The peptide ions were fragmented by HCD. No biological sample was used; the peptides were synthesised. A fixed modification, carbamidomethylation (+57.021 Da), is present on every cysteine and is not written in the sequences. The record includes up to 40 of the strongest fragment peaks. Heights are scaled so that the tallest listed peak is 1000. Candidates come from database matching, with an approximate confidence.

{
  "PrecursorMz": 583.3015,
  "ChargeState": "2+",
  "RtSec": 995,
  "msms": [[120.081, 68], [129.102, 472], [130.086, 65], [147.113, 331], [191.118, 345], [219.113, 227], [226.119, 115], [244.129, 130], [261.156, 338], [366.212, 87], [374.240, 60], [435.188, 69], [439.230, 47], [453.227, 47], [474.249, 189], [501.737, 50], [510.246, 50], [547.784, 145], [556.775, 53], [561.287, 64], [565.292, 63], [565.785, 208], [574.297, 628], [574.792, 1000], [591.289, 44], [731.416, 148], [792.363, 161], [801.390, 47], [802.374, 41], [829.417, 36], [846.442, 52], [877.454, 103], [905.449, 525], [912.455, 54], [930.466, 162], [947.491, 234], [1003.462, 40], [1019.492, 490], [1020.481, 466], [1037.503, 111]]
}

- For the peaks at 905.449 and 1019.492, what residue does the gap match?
  The separation is 114.043, consistent with asparagine (N) at residue mass 114.043.

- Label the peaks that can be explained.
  [(120.081, "Imm-F"), (129.102, "y1-H2O"), (130.086, "y1-NH3"), (147.113, "y1"), (191.118, "a2"), (219.113, "b2"), (244.129, "y2-NH3"), (261.156, "y2"), (366.212, "y6++"), (374.240, "y3"), (435.188, "b4"), (453.227, "b8++"), (474.249, "y8++"), (501.737, "b9-NH3++"), (510.246, "b9++"), (547.784, "y9++"), (574.297, "precursor-H2O++"), (574.792, "precursor-NH3++"), (591.289, "b5"), (731.416, "y6"), (792.363, "b7"), (829.417, "y7-NH3"), (846.442, "y7"), (877.454, "a8"), (905.449, "b8"), (930.466, "y8-NH3"), (947.491, "y8"), (1019.492, "b9")]

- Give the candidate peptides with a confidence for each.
  1) AFTDRSNLNK (prob. 0.99)

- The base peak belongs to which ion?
  m/z 574.792 represents precursor-NH3++, namely the whole peptide after loss of ammonia.

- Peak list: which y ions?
  y1, y2, y3, y6, y7, y8 and y9.

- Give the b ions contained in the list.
  b2, b4, b5, b7, b8 and b9.

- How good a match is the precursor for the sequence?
  Expected m/z 583.3016; deviation -0.2 ppm.